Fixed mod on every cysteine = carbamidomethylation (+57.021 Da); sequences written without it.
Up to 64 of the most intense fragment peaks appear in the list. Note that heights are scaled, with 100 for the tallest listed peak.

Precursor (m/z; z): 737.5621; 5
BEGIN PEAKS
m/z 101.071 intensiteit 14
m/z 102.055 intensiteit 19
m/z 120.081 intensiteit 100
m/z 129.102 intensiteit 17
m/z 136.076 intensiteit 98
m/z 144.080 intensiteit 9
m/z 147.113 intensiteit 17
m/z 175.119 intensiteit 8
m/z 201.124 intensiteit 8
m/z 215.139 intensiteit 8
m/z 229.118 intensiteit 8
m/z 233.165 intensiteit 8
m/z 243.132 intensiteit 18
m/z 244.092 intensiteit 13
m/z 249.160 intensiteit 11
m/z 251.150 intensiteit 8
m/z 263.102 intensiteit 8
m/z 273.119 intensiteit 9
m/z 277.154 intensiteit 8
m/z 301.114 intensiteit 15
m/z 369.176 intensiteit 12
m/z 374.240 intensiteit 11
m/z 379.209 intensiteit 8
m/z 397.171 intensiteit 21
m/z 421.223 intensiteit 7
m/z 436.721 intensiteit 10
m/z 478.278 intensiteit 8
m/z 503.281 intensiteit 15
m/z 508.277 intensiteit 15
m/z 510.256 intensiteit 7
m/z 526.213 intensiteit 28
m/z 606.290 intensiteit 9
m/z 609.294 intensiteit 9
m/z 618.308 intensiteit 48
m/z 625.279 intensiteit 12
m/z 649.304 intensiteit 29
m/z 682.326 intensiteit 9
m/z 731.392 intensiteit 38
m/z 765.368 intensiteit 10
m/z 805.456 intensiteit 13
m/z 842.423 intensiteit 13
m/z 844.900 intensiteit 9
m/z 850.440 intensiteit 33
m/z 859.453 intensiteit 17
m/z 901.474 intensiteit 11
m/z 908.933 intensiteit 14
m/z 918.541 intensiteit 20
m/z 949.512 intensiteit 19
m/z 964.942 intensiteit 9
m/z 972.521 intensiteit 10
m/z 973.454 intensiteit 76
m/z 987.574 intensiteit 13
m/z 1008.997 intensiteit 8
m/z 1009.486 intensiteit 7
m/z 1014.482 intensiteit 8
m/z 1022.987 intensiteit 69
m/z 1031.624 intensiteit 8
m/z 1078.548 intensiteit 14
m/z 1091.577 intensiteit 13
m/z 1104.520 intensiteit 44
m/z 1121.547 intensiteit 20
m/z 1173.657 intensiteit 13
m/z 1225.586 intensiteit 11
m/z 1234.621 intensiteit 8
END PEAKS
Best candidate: IHHELNQFCSAHTLQEVYIELFDQIDENLK
Assignment confidence: high
Modifications: only the fixed ones
Elemental formula: C164H247N43O52S
Error: +0.4 ppm
Share of listed intensity explained: 71%
Cleavages seen: 16 of 29
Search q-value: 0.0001
Precursor neutral mass: 3682.774 Da
Order not fixed by the main ion series: I1-H2, H3-Q7, C9-L14, I19-E20, F22-D23, N28-L29
Peak labels: 147.113 y1+ +K, 374.240 y3+ +NL, 503.281 y4+ +E, 618.308 y5+ +D, 731.392 y6+ +I, 859.453 y7+ +Q, 1121.547 y9+ +FD, 1234.621 y10+ +L, 251.150 b2+ +IH, 436.721 b7++, 510.256 b8++ +F, 844.900 b14++, 908.933 b15++ +Q, 606.290 b15+++, 973.454 b16++ +E, 649.304 b16+++, 1022.987 b17++ +V, 682.326 b17+++, 1104.520 b18++ +Y, 1225.586 b20++ +IE, 129.102 y1-H2O+, 842.423 y7-NH3+, 421.223 y7-H2O++, 625.279 b10-NH3++, 964.942 b16-NH3++, 1014.482 b17-NH3++, 201.124 EV-CO internal, 215.139 TL internal, 229.118 EV internal, 243.132 EL internal, 244.092 DQ internal, 249.160 YI-CO internal, 263.102 FD internal, 277.154 YI internal, 101.071 imm. Q, 102.055 imm. E, 120.081 imm. F, 136.076 imm. Y

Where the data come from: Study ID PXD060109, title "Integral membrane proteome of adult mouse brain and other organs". The origin of the sample is Mus musculus. The proteins underwent trypsin digestion.